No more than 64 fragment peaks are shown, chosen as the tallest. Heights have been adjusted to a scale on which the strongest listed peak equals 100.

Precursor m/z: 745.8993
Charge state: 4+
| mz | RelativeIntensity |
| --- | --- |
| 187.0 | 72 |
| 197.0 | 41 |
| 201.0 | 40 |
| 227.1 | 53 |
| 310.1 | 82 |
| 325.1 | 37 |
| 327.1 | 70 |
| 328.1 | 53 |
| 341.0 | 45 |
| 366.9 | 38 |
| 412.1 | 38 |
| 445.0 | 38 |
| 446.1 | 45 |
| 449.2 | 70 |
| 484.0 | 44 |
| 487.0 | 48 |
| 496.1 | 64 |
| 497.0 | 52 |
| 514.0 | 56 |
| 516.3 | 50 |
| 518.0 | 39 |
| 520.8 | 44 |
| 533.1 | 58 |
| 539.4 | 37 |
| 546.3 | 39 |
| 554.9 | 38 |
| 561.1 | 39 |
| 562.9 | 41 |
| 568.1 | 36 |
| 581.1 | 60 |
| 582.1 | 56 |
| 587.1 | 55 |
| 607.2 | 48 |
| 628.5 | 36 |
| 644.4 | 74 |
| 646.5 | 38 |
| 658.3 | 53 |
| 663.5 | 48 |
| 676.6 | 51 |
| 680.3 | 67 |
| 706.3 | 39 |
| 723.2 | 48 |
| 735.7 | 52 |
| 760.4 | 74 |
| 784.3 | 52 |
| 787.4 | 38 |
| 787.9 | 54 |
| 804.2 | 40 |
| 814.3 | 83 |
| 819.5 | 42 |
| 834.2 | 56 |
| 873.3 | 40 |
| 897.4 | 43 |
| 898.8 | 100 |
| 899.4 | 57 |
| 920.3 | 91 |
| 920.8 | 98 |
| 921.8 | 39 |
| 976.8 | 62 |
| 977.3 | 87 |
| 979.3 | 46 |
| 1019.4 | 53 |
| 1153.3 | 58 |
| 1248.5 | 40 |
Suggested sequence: [Gln->pyro-Glu]-QDTGELLGVHIIGLHASDLIQEAANAIAK, near certain
Mods: cyclisation to pyroglutamate on the N-terminus
Calculated mass: 2979.5665 Da
Error: +0.5 ppm
Intensity explained: 17%
Bonds covered: 10 of 28
Organism: Trichodesmium erythraeum
Order not shown by the fragments: Q1-D2, T3-E5, L6-H15, S17-D18, I20-Q21, N25-K29
Marked peaks: b(18) 2+ 920.8; b(19) 2+ 977.3; b(5) 514.0; y(6) 587.1; y(7) 658.3; b(2) 227.1; b(15) 2+ 784.3; y(5) 516.3; b(16) 2+ 819.5; y(8) 787.4

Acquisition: Sample: Trichodesmium erythraeum IMS101. Conditions of this sample: strain: IMS101. Proteolytic enzyme: trypsin. These spectra were measured on Orbitrap Fusion. MS2 resolution: low (0.5 m/z tolerance).